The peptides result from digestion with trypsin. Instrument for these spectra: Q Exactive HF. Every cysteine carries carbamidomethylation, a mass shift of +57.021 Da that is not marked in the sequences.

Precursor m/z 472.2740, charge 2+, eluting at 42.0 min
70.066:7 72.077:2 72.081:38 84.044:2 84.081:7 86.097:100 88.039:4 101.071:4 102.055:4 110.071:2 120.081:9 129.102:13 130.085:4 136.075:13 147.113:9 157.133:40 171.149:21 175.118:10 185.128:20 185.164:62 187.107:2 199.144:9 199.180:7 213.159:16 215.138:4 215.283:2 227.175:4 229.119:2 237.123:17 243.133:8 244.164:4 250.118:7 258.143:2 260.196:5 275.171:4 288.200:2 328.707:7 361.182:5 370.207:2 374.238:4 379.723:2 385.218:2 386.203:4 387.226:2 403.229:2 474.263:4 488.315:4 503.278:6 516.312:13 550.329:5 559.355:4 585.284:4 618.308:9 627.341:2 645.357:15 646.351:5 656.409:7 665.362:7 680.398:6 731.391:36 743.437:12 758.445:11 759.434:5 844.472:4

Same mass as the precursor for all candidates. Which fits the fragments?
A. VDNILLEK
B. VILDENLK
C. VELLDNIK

B
Matched fragment ions of the b and y series: 2 for A, 8 for B and 5 for C.

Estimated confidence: 90%
Explained peaks:
Imm-V 72.081
Imm-E-18 84.044
Imm-K-17 84.081
Imm-L/I 86.097
Imm-D 88.039
Imm-E 102.055
y1-18 129.102
y1-17 130.085
y1 147.113
a2 185.164
internal IL-28 199.180
b2 213.159
internal IL 227.175
internal LD 229.119
y2 260.196
y3 374.238
y4 503.278
y5 618.308
y6 731.391
y7 844.472
Further peaks fit a co-eluting peptide: VVSPALISR [z=2] - y1 175.118, b2 199.144, y4 488.315, y5 559.355, y6 656.409, y7 743.437